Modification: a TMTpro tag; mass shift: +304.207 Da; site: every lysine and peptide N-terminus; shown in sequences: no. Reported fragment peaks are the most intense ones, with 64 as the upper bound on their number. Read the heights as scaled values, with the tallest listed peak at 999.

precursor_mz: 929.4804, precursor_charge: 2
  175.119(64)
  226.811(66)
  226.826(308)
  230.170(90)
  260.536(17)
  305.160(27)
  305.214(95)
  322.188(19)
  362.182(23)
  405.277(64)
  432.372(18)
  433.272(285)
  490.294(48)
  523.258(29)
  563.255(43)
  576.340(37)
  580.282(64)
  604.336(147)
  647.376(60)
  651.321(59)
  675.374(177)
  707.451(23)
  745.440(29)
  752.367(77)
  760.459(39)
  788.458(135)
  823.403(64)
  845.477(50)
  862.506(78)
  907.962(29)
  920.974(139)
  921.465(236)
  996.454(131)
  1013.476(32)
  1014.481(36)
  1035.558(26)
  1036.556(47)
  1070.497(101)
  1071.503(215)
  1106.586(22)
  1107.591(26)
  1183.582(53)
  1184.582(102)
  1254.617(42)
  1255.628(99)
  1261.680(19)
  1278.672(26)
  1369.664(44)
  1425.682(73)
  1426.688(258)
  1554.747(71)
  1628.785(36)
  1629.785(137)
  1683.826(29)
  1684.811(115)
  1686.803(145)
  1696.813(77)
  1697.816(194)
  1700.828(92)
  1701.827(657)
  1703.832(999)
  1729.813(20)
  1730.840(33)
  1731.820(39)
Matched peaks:
y1 +R	175.119
y2 +F	322.188
y5 +GSG	523.258
y6 +G	580.282
y7 +A	651.321
y8 +T	752.367
y9 +A	823.403
y10 +W[Trp->Kynurenin]	1013.476
y11 +G	1070.497
y12 +L	1183.582
y13 +A	1254.617
y15 +GN	1425.682
b1 +Q	433.272
b2 +G	490.294
b3 +N	604.336
b4 +A	675.374
b5 +L	788.458
b6 +G	845.477
b7 +W[Trp->Kynurenin]	1035.558
b8 +A	1106.586
b10 +TA	1278.672
b15	1683.826
y2-NH3	305.160
y3-NH3	362.182
y6-NH3	563.255
y10-NH3	996.454
a1	405.277
a3	576.340
a4	647.376
a5	760.459
intact tag	305.214
y10 isotope	1014.481
b8 isotope	1107.591
Sequence: QGNALGW[Trp->Kynurenin]ATAGGSGFR, 90%
PTMs: oxidation to kynurenine on W7; Calculated mass: 1856.9454 Da; Precursor mass error: +0.5 ppm; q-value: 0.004; Observed mass: 1856.946 Da; Stretches of unproven order: G12-G14

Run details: Enzyme: trypsin. These spectra were measured on Orbitrap Fusion Lumos.